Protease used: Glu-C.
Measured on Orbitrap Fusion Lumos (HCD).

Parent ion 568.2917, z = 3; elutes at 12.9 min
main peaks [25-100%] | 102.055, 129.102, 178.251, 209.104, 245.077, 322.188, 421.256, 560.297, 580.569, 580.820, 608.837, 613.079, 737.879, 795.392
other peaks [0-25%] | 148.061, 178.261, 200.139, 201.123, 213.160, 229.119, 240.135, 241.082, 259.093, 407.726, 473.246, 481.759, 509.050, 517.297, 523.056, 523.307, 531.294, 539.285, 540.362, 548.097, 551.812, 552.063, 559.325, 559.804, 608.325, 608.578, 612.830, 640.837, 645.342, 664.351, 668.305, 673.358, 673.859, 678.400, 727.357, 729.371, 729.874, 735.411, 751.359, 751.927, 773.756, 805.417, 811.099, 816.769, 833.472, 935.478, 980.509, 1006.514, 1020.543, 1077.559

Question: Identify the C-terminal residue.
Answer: E (glutamate).

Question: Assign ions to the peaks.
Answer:
- immonium E, 102.055
- y(1), 148.061
- a(2), 201.123
- b(2), 229.119
- y(11)^2, 608.837
- y(12)-H2O^2, 664.351
- y(12)^2, 673.358
- y(12)^2 M+1, 673.859
- y(13)-NH3^2, 729.371
- y(13)-NH3^2 M+1, 729.874
- y(13)^2, 737.879
- y(14)^2, 795.392
- y(7), 805.417
- y(9), 1020.543

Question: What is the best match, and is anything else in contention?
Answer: IDEEPVSKAKQSRSE
Assignment confidence: 0.99
Alternatives: none close

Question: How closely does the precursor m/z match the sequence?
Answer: Referenced to the computed m/z of 568.2917, the error is 0.0 ppm.

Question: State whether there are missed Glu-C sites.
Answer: Uncut after E3; total 1.

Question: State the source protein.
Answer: Nascent polypeptide-associated complex subunit alpha (NACA, Q13765), residues 59 to 73.